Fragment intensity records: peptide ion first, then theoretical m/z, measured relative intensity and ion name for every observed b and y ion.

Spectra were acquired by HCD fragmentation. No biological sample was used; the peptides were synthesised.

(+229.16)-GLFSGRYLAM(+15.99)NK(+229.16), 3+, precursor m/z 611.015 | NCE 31
287.19 [0.33] b1+
319.18 [0.25] y3++
354.70 [0.21] y4++
376.28 [0.71] y1+
400.28 [0.58] b2+
411.24 [0.04] y5++
424.25 [1.00] b6++
490.32 [0.92] y2+
547.34 [0.46] b3+
562.33 [0.50] b8++
597.85 [0.21] b9++
634.38 [0.33] b4+
637.35 [0.50] y3+
642.85 [0.12] y9++
671.36 [0.08] b10++
691.40 [0.25] b5+
708.39 [0.75] y4+
716.38 [0.33] y10++
728.38 [0.12] b11++
821.48 [0.29] y5+
984.54 [0.17] y6+
1123.65 [0.08] b8+

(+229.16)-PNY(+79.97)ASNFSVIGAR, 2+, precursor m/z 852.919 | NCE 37
175.12 [1.00] y1+
246.16 [0.16] y2+
303.18 [0.54] y3+
416.26 [0.41] y4+
441.27 [0.32] b2+
515.33 [0.13] y5+
602.36 [0.31] y6+
684.30 [0.29] b3+
749.43 [0.20] y7+
755.33 [0.32] b4+
842.36 [0.14] b5+
863.47 [0.14] y8+
950.51 [0.24] y9+
956.41 [0.31] b6+
1021.54 [0.32] y10+
1103.48 [0.14] b7+
1530.72 [0.43] b12+

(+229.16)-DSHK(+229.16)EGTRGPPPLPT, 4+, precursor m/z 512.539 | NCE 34
217.12 [0.99] y2+
345.20 [0.07] b1+
432.23 [0.01] b2+
457.26 [0.02] b8+++
463.78 [0.02] b4++
476.26 [0.05] b9+++
508.62 [0.20] b10+++
528.30 [0.03] b5++
540.97 [0.90] b11+++
568.32 [0.02] y14+++
573.32 [1.00] b12+++
611.01 [0.67] b13+++
685.38 [0.02] b8++